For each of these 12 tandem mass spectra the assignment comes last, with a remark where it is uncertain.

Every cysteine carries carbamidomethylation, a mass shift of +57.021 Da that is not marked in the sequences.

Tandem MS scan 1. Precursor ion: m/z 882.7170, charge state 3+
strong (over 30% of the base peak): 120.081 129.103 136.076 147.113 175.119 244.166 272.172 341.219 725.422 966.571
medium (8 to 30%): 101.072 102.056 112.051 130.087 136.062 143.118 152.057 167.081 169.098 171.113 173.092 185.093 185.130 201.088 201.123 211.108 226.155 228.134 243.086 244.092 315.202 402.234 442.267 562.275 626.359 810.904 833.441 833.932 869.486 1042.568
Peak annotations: {"147.113": "y1 +K", "244.166": "y2 +P", "341.219": "y3 +P", "171.113": "y3++", "442.267": "y4 +T", "725.422": "y7 +PSV", "966.571": "y10 +GAL", "201.088": "b2 +AE", "129.103": "y1-H2O", "130.087": "y1-NH3", "226.155": "y2-H2O", "173.092": "a2", "228.134": "int(VGA)", "102.056": "Imm-E", "136.076": "Imm-Y"}
Match: AES(ph)PSDRS(ph)PDSEYVGALPSVTPPK
ID confidence: unlikely, 35%
Not ruled out: AES(ph)PSDRSPDS(ph)EYVGALPSVTPPK [unlikely, 10%]; AES(ph)PS(ph)DRSPDSEYVGALPSVTPPK [unlikely, 10%]; AESPS(ph)DRS(ph)PDSEYVGALPSVTPPK [unlikely, 10%]
Localization is not certain.

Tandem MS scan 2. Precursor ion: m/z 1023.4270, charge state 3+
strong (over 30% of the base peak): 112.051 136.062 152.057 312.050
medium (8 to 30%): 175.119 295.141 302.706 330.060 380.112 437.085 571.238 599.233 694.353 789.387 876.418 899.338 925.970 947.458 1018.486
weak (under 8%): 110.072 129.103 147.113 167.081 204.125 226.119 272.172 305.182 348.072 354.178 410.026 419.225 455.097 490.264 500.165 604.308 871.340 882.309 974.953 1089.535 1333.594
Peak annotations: {"147.113": "y1 +K", "305.182": "y3 +SA", "419.225": "y4 +N", "490.264": "y5 +A", "604.308": "y6 +N", "789.387": "y9 +GGA", "876.418": "y10 +S", "947.458": "y11 +A", "1018.486": "y12 +A", "1089.535": "y13 +A", "1333.594": "y15 +ED", "129.103": "y1-H2O"}
Match: (ac)-GDDM(ox)EVDNAPLS(ph)PQQEDAAASGGANANSAK
ID confidence: probable, 90%
Calculated mass: 3067.2350 Da
Backbone bonds with an ion: 11 of 29
Protein's organism: Neurospora crassa
Order taken from the database: G1-Q15, E16-D17, G22-A24, S28-A29

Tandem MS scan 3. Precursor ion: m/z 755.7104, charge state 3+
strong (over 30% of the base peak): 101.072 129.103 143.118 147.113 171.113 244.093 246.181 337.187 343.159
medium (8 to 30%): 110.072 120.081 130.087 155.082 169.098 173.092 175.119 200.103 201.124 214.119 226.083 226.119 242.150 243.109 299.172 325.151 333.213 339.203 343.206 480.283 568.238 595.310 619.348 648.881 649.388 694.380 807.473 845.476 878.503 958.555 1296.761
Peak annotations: {"147.113": "y1 +K", "246.181": "y2 +V", "333.213": "y3 +S", "480.283": "y4 +F", "595.310": "y5 +D", "694.380": "y6 +V", "807.473": "y7 +L", "878.503": "y8 +A", "171.113": "b2 +AV", "242.150": "b3 +A", "129.103": "y1-H2O", "130.087": "y1-NH3", "143.118": "a2", "155.082": "int(AT-H2O)", "169.098": "int(PA)", "173.092": "int(AT)", "200.103": "int(AQ)", "226.119": "int(PAG)", "299.172": "int(GQI)", "101.072": "Imm-Q", "120.081": "Imm-F"}
Match: AVATPDS(ph)PAGQIAQALVDFSVK
ID confidence: likely, 65%
Not ruled out: AVAT(ph)PDSPAGQIAQALVDFSVK [unlikely, 25%]
Localization is not certain.
Protein's organism: Neurospora crassa

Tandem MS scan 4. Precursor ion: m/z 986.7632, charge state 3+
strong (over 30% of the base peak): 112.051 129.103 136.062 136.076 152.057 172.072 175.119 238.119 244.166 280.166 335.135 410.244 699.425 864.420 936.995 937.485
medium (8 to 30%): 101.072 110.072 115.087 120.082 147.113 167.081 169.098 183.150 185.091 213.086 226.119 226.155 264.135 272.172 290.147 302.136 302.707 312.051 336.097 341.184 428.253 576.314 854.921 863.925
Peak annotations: {"147.113": "y1 +K", "244.166": "y2 +P", "428.253": "y4 +PS", "172.072": "b2 +NG", "335.135": "b3 +Y", "129.103": "y1-H2O", "226.155": "y2-H2O", "410.244": "y4-H2O", "854.921": "y17-H3PO4++", "336.097": "int(PAS(ph))", "101.072": "Imm-Q", "110.072": "Imm-H", "136.076": "Imm-Y"}
Match: NGYPAS(ph)PIQGSPPSYSSQSHS(ph)AGLPSPK
ID confidence: unlikely, 10%
Not ruled out: NGYPASPIQGS(ph)PPSYSSQSHS(ph)AGLPSPK [unlikely, 10%]; NGYPAS(ph)PIQGS(ph)PPSYSSQSHSAGLPSPK [unlikely, 10%]
Localization is not certain.

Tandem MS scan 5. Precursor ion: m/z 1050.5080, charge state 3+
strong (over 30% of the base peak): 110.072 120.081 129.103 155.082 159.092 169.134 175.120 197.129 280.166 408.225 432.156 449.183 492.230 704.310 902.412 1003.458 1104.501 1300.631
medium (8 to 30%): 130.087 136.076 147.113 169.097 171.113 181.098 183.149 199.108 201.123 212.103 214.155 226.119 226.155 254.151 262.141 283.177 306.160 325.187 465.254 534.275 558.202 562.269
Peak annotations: {"147.113": "y1 +K", "262.141": "y2 +D", "492.230": "y4 +TE", "704.310": "y6 +PD", "902.412": "y8 +PT", "1003.458": "y9 +T", "1104.501": "y10 +T", "1300.631": "y12 +PV", "449.183": "b3 +WFD", "562.269": "b4 +I", "129.103": "y1-H2O", "130.087": "y1-NH3", "306.160": "a2", "534.275": "a4", "155.082": "int(GP)", "169.134": "int(PV-CO)", "171.113": "int(VA)", "181.098": "int(TP-H2O)", "197.129": "int(PV)", "199.108": "int(TP)", "201.123": "int(IS)", "212.103": "int(GPG)", "254.151": "int(PGV)", "325.187": "int(LGPG)", "558.202": "int(PDTED)", "120.081": "Imm-F", "159.092": "Imm-W"}
Match: WFDIISNVAGALGPGVAT(ph)PVTTPTPDTEDK
ID confidence: likely, 75%
Not ruled out: WFDIIS(ph)NVAGALGPGVATPVTTPTPDTEDK [unlikely, 15%]
Localization is not certain.
Protein's organism: Neurospora crassa

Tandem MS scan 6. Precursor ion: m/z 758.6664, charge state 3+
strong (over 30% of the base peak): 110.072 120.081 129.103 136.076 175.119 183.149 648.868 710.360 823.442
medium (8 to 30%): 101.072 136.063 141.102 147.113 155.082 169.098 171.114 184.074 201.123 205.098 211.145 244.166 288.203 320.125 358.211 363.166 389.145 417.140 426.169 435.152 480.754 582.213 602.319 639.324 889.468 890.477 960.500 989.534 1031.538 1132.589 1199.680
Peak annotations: {"147.113": "y1 +K", "244.166": "y2 +P", "358.211": "y4 +GG", "639.324": "y7 +GSH", "710.360": "y8 +A", "823.442": "y9 +L", "960.500": "y10 +H", "480.754": "y10++", "1031.538": "y11 +A", "1132.589": "y12 +T", "602.319": "y13++ +A", "129.103": "y1-H2O", "320.125": "b3-H3PO4", "435.152": "b4-H3PO4", "582.213": "b5-H3PO4", "155.082": "int(GP)", "426.169": "int(DFY)", "110.072": "Imm-H", "120.081": "Imm-F", "136.076": "Imm-Y"}
Match: S(ph)YSDFYDIATAHLAGSHGGPK
ID confidence: possible, 60%
Not ruled out: SYS(ph)DFYDIATAHLAGSHGGPK [unlikely, 30%]; SYSDFY(ph)DIATAHLAGSHGGPK [unlikely, 5%]
Localization is not certain.
Protein's organism: Neurospora crassa

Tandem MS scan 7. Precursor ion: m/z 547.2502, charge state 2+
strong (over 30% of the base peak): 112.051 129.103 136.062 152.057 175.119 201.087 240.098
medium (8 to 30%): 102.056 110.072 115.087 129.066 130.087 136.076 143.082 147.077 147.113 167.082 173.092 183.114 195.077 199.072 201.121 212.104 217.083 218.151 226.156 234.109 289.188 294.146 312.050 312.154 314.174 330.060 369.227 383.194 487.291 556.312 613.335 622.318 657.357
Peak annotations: {"147.113": "y1 +K", "218.151": "y2 +A", "289.188": "y3 +A", "487.291": "y5 +PT", "240.098": "b2 +(pyro)-QQ", "129.103": "y1-H2O", "130.087": "y1-NH3", "201.121": "y2-NH3", "556.312": "y6-H3PO4", "657.357": "y7-H3PO4", "212.104": "a2"}
Match: (pyro)-QQVTS(ph)PTAAK
ID confidence: probable, 90%
Not ruled out: (pyro)-QQVT(ph)SPTAAK [unlikely, 5%]
Localization is not certain.
Calculated mass: 1092.4853 Da
Backbone bonds with an ion: 5 of 9
Protein's organism: Neurospora crassa
Order taken from the database: Q1-Q2, V3-S5, P6-T7

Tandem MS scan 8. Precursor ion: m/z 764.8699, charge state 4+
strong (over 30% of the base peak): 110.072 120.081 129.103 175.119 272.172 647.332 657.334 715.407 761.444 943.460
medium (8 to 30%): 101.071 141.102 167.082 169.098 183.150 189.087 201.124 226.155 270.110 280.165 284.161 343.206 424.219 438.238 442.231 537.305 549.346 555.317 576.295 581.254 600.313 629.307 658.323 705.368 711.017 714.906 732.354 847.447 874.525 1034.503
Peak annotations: {"175.119": "y1 +R", "272.172": "y2 +P", "189.087": "b2 +TS", "600.313": "y6-H3PO4", "1034.503": "y10-H3PO4", "943.460": "y19-H3PO4++", "284.161": "b3-H2O", "442.231": "b5-H2O", "555.317": "b6-H2O", "270.110": "int(PDG)", "581.254": "int(PPDGVD)", "101.071": "Imm-Q", "110.072": "Imm-H"}
Match: TSIASIASTIQPPDGVDLSAPAHETTGS(ph)PR
ID confidence: possible, 40%
Not ruled out: TSIASIASTIQPPDGVDLSAPAHET(ph)TGSPR [unlikely, 10%]; TSIASIASTIQPPDGVDLSAPAHETT(ph)GSPR [unlikely, 10%]
Localization is not certain.

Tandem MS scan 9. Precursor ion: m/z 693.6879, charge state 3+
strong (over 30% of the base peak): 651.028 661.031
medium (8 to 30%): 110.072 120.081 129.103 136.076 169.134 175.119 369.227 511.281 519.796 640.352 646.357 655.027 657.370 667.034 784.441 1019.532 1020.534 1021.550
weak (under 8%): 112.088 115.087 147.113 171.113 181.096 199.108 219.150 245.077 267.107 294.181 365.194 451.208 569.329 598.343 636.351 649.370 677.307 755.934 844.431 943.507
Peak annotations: {"175.119": "y1 +R", "657.370": "y6", "519.796": "y9++ +PQR", "569.329": "y10++ +V", "755.934": "y13++ +PYL", "784.441": "y14++ +G", "1021.550": "y9-NH3", "511.281": "y9-NH3++", "844.431": "b8-H3PO4", "943.507": "b9-H3PO4", "661.031": "parent-H3PO4+++", "171.113": "int(GL)", "112.088": "Imm-R-NH3", "136.076": "Imm-Y"}
Match: T(ph)SSRGPYLVPQRPGLNTR
ID confidence: unlikely, 35%
Not ruled out: TS(ph)SRGPYLVPQRPGLNTR [unlikely, 30%]; TSS(ph)RGPYLVPQRPGLNTR [unlikely, 25%]
Localization is not certain.
Protein's organism: Neurospora crassa

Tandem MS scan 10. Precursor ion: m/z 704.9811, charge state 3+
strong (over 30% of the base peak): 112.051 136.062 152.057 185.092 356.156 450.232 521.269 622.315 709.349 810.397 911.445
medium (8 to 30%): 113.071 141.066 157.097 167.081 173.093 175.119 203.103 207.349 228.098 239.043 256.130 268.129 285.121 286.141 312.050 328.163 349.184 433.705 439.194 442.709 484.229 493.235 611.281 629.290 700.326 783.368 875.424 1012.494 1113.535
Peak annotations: {"175.119": "y1 +R", "349.184": "y3 +SS", "450.232": "y4 +T", "521.269": "y5 +A", "622.315": "y6 +T", "709.349": "y7 +S", "810.397": "y8 +T", "911.445": "y9 +T", "1012.494": "y10 +T", "1113.535": "y11 +T", "239.043": "b2 +S(ph)A", "141.066": "b2-H3PO4", "228.098": "b3-H3PO4", "285.121": "b4-H3PO4", "356.156": "b5-H3PO4", "629.290": "b8-H3PO4", "700.326": "b9-H3PO4", "173.093": "int(AT)", "185.092": "int(TT-H2O)", "203.103": "int(TT)"}
Match: S(ph)ASGATTAATTTTTTSTATSSR
ID confidence: likely, 70%
Not ruled out: SAS(ph)GATTAATTTTTTSTATSSR [unlikely, 15%]; SASGATT(ph)AATTTTTTSTATSSR [unlikely, 5%]
Localization is not certain.
Protein's organism: Neurospora crassa

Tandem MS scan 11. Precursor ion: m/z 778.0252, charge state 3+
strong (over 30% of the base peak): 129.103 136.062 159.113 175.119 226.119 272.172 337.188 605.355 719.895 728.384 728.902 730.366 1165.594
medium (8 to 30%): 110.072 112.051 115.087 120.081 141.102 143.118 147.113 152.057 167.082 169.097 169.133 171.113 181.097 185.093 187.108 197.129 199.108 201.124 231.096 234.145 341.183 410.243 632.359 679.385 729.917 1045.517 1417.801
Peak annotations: {"175.119": "y1 +R", "272.172": "y2 +P", "605.355": "y5 +PVH", "1165.594": "y11", "169.097": "b2-H3PO4", "226.119": "b3-H3PO4", "110.072": "Imm-H", "120.081": "Imm-F"}
Match: S(ph)VGSGFTPEPQPSSTSTPVHPR
ID confidence: possible, 40%
Not ruled out: SVGSGFT(ph)PEPQPSSTSTPVHPR [unlikely, 30%]; SVGS(ph)GFTPEPQPSSTSTPVHPR [unlikely, 5%]
Localization is not certain.

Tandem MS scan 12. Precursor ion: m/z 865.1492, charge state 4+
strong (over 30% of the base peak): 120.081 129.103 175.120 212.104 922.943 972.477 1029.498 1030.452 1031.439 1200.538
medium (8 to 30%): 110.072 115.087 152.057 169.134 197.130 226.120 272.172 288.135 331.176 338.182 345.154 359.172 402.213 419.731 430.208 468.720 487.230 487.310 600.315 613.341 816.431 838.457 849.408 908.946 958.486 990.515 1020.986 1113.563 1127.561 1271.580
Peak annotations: {"175.120": "y1 +R", "468.720": "y8++", "849.408": "b16++", "922.943": "b17++ +F", "972.477": "b18++ +V", "1029.498": "b19++ +N", "1127.561": "b21++ +PV", "613.341": "y6-H3PO4", "838.457": "y8-H3PO4", "419.731": "y8-H3PO4++", "1020.986": "b19-NH3++", "430.208": "int(DGTR)", "120.081": "Imm-F"}
Match: QDGTRPQTPMRPGTSSFVNPVST(ph)PQGS(ph)PSKR
ID confidence: likely, 65%
Not ruled out: QDGTRPQTPMRPGTSSFVNPVS(ph)TPQGS(ph)PSKR [unlikely, 20%]
Localization is not certain.
Protein's organism: Neurospora crassa

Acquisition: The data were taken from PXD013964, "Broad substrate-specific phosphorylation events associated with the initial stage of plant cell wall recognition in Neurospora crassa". Source species: Neurospora crassa. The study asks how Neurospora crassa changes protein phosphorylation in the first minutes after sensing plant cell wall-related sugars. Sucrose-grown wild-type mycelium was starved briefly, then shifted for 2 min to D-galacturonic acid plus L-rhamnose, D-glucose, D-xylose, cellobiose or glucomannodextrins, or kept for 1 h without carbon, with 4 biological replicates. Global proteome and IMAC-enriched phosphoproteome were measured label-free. Protease for the digest: trypsin. Data acquired on Q Exactive.